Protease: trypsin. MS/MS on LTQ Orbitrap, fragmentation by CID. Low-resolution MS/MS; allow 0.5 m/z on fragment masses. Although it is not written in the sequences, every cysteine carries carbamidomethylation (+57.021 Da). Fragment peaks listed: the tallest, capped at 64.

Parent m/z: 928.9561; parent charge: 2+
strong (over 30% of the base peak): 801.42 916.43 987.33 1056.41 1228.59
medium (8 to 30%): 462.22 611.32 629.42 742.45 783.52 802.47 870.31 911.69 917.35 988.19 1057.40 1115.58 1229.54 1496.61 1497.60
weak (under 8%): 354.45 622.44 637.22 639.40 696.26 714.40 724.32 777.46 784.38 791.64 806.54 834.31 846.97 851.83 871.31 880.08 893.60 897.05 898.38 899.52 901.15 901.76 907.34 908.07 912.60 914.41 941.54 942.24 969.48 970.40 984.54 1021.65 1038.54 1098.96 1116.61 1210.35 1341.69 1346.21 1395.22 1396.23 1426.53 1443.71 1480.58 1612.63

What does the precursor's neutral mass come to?
Evaluating 2 × (m/z − 1.00728) gives 1855.898 Da.

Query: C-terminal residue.
Arginine (R)

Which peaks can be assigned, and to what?
462.22 y4; 801.42 y7; 916.43 y8; 987.33 y9; 1115.58 y10; 1228.59 y11; 1341.69 y12; 629.42 b6; 742.45 b7; 870.31 b8; 941.54 b9; 1056.41 b10; 1496.61 b14; 783.52 y7-H2O; 898.38 y8-H2O; 899.52 y8-NH3; 969.48 y9-H2O; 611.32 b6-H2O; 724.32 b7-H2O; 1038.54 b10-H2O; 714.40 a7; 802.47 y7 13C; 871.31 b8 13C; 917.35 y8 13C; 988.19 y9 13C; 1057.40 b10 13C; 1116.61 y10 13C; 1229.54 y11 13C; 1497.60 b14 13C

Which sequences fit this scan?
GDLETILQADPQNTDAR 99%

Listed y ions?
y4, y7, y8, y9, y10, y11 and y12.